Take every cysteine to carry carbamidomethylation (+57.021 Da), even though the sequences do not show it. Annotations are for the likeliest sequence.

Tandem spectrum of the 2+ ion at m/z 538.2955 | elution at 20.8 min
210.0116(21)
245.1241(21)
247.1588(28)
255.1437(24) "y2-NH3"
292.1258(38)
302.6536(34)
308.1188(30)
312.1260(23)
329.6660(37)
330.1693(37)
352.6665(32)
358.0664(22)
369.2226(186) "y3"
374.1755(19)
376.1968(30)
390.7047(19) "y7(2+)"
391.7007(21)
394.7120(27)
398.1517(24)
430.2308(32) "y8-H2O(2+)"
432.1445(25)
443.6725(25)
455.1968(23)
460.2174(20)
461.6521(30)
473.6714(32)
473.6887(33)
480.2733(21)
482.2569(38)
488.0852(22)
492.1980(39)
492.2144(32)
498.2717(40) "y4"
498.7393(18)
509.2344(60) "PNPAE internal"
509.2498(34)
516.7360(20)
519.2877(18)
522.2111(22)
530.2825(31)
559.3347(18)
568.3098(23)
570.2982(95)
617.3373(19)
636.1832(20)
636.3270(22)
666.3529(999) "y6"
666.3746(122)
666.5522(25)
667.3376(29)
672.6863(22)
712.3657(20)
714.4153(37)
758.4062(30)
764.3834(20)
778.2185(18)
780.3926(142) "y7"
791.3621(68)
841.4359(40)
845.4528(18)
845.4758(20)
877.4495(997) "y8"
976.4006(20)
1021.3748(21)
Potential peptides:
1) VVPNPAEPPR	98%
PTMs: none
Calculated mass: 1074.5822 Da
Error: -5.3 ppm
Matched intensity: 60%
Bond coverage: 5 of 9
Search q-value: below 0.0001
Taxon: Caulobacter vibrioides
Specificity: one end was not made by the enzyme
Residues whose order the peaks leave open: P5-A6, P8-R10

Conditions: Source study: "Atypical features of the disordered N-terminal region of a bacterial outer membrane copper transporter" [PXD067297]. The origin of the sample is Caulobacter vibrioides NA1000. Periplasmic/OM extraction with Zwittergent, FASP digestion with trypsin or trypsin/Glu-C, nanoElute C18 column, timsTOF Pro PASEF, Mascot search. Conditions of this sample: strain: NA1000; medium: PYE. The proteins underwent trypsin digestion. Analysis was carried out on timsTOF Pro.